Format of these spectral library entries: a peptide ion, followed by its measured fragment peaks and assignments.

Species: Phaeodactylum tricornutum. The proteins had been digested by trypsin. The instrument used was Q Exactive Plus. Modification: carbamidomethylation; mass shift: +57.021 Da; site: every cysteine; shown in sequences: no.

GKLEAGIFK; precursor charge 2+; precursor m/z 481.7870
m/z: 129.102 | I: 100 [y1-H2O]; m/z: 86.097 | I: 49 [immonium L/I]; m/z: 84.081 | I: 34 [immonium K-NH3]; m/z: 186.123 | I: 24 [b2]
m/z: 70.066 | I: 21; m/z: 120.080 | I: 21 [immonium F]; m/z: 294.180 | I: 20 [y2]; m/z: 147.112 | I: 17 [y1]
m/z: 777.445 | I: 16 [y7]; m/z: 72.081 | I: 13; m/z: 130.086 | I: 11 [y1-NH3]; m/z: 664.363 | I: 9 [y6]
m/z: 535.321 | I: 9 [y5]; m/z: 175.118 | I: 8; m/z: 84.045 | I: 8 [immonium E-H2O]; m/z: 281.196 | I: 7 [b3-H2O]
m/z: 136.075 | I: 7; m/z: 371.191 | I: 6 [internal LEAG]; m/z: 169.096 | I: 6 [b2-NH3]; m/z: 110.071 | I: 6
m/z: 141.101 | I: 6; m/z: 74.060 | I: 6; m/z: 587.330 | I: 5; m/z: 143.117 | I: 5
m/z: 299.206 | I: 5 [b3]; m/z: 119.081 | I: 5; m/z: 464.286 | I: 5 [y4]; m/z: 586.326 | I: 4
m/z: 101.071 | I: 4; m/z: 242.148 | I: 4 [internal AGI]; m/z: 258.107 | I: 4 [internal EAG]; m/z: 262.084 | I: 3
m/z: 456.279 | I: 3; m/z: 486.301 | I: 3; m/z: 276.169 | I: 3 [y2-H2O]; m/z: 325.185 | I: 3
m/z: 343.197 | I: 3; m/z: 102.055 | I: 3 [immonium E]; m/z: 139.086 | I: 3; m/z: 243.131 | I: 3 [internal LE]
Match confidence: 0.99

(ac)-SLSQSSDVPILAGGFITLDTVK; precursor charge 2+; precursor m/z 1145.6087
m/z: 1444.837 | I: 100 [y14]; m/z: 545.255 | I: 39 [b5]; m/z: 225.123 | I: 33 [b2-H2O]; m/z: 1050.581 | I: 26 [y10]
m/z: 312.154 | I: 25 [b3-H2O]; m/z: 330.164 | I: 25 [b3]; m/z: 216.097 | I: 20 [internal SQ]; m/z: 676.386 | I: 20 [y6]
m/z: 458.224 | I: 20 [b4]; m/z: 1121.621 | I: 19 [y11]; m/z: 243.133 | I: 19 [b2]; m/z: 440.212 | I: 17 [b4-H2O]
m/z: 729.302 | I: 17 [b7-H2O]; m/z: 1234.701 | I: 16 [y12]; m/z: 505.186 | I: 14; m/z: 739.378 | I: 13
m/z: 462.255 | I: 13 [y4]; m/z: 418.158 | I: 12 [internal QSSD]; m/z: 527.243 | I: 11 [b5-H2O]; m/z: 769.459 | I: 10
m/z: 331.124 | I: 10; m/z: 400.145 | I: 10; m/z: 711.287 | I: 9; m/z: 614.276 | I: 9 [b6-H2O]
m/z: 487.177 | I: 9; m/z: 329.181 | I: 9 [internal LSQ]; m/z: 656.381 | I: 8; m/z: 747.317 | I: 8 [b7]
m/z: 575.338 | I: 8 [y5]; m/z: 618.271 | I: 8; m/z: 303.128 | I: 7 [internal SQS]; m/z: 789.469 | I: 7 [y7]
m/z: 183.149 | I: 7 [internal PI-CO]; m/z: 993.564 | I: 7 [y9]; m/z: 687.289 | I: 7; m/z: 1098.625 | I: 7
m/z: 211.144 | I: 6 [internal PI]; m/z: 850.415 | I: 6; m/z: 730.292 | I: 6 [b7-NH3]; m/z: 488.165 | I: 6
Match confidence: 0.99

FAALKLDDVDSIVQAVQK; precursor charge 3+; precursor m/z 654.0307
m/z: 672.402 | I: 100 [y6]; m/z: 191.117 | I: 59 [a2]; m/z: 219.112 | I: 48 [b2]; m/z: 632.375 | I: 45
m/z: 573.334 | I: 39 [y5]; m/z: 445.275 | I: 39 [y4]; m/z: 299.170 | I: 34 [internal VQA]; m/z: 290.148 | I: 31 [b3]
m/z: 228.133 | I: 29 [internal VQ]; m/z: 258.144 | I: 29 [y2-NH3]; m/z: 874.462 | I: 28 [b8]; m/z: 147.112 | I: 27 [y1]
m/z: 275.170 | I: 27 [y2]; m/z: 556.307 | I: 25 [y5-NH3]; m/z: 136.075 | I: 19; m/z: 284.123 | I: 19
m/z: 173.128 | I: 19 [internal SI-CO]; m/z: 374.238 | I: 18 [y3]; m/z: 1157.578 | I: 18 [b11-H2O]; m/z: 257.159 | I: 17 [b5-H2O++]
m/z: 759.429 | I: 17; m/z: 872.516 | I: 17 [y8]; m/z: 1062.563 | I: 16; m/z: 987.545 | I: 16 [y9]
m/z: 870.453 | I: 14; m/z: 580.307 | I: 14; m/z: 555.323 | I: 13; m/z: 1088.556 | I: 13 [b10]
m/z: 397.207 | I: 13; m/z: 1175.590 | I: 12 [b11]; m/z: 185.164 | I: 12; m/z: 143.118 | I: 12
m/z: 155.081 | I: 12; m/z: 763.422 | I: 12; m/z: 201.123 | I: 12 [internal SI]; m/z: 217.132 | I: 12
m/z: 973.534 | I: 11 [b9]; m/z: 175.119 | I: 11; m/z: 656.363 | I: 11; m/z: 240.133 | I: 9
Match confidence: 0.99